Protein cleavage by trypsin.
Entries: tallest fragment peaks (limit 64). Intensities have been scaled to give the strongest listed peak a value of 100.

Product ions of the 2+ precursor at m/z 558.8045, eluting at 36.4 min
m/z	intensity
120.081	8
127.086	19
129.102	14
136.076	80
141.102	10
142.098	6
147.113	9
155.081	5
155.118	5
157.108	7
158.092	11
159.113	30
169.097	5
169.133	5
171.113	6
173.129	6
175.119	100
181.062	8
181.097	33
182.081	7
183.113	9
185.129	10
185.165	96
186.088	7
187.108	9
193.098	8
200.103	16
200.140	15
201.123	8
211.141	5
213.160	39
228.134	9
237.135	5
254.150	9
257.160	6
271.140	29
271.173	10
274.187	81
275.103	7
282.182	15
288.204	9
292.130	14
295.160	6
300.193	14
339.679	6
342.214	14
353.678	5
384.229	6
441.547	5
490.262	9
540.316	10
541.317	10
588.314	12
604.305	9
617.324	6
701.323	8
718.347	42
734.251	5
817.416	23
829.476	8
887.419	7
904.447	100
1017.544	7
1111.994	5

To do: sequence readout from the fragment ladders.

With a charge of 2+, the precursor at m/z 558.8045 amounts to 1115.594 Da as a neutral molecule.

y series, read from the C-terminus, starting from water plus a proton (19.018):
y1 175.119: +156.101 = R
y2 274.187: +99.068 = V
y4 490.262: +216.075 = maybe C + L/I, or D + T, or E + S; order not shown
y5 604.305: +114.043 = N
y6 718.347: +114.042 = N
y7 817.416: +99.069 = V
y8 904.447: +87.031 = S
From: last y ion; to: whole peptide (MH+); difference: 212.15 = maybe L/I + V; order not shown

b series (read from the N-terminus; start 1.007, a proton):
b2 213.160: +212.153 = maybe L/I + V; order not shown
b3 300.193: +87.033 = S

That gives [212.153]SVNN[216.075]VR; these steps do not settle the rest.

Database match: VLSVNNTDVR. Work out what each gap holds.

212.153 Da is VL, whose residues add up to 212.152.
216.075 Da is TD, whose residues add up to 216.075.
Total: 1115.593 Da calculated, 1115.594 Da from the precursor.

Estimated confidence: high
What each peak is:
y1-H2O	157.108
y1-NH3	158.092
int SV-CO	159.113
int SV-H2O	169.097
int LS-CO	173.129
y1	175.119
int LS-H2O	183.113
a2	185.165
int SV	187.108
int LS	201.123
b2	213.160
y2-NH3	257.160
y2	274.187
b3-H2O	282.182
b3	300.193
y4	490.262
y5	604.305
y6-NH3	701.323
y6	718.347
y7	817.416
y8-NH3	887.419
y8	904.447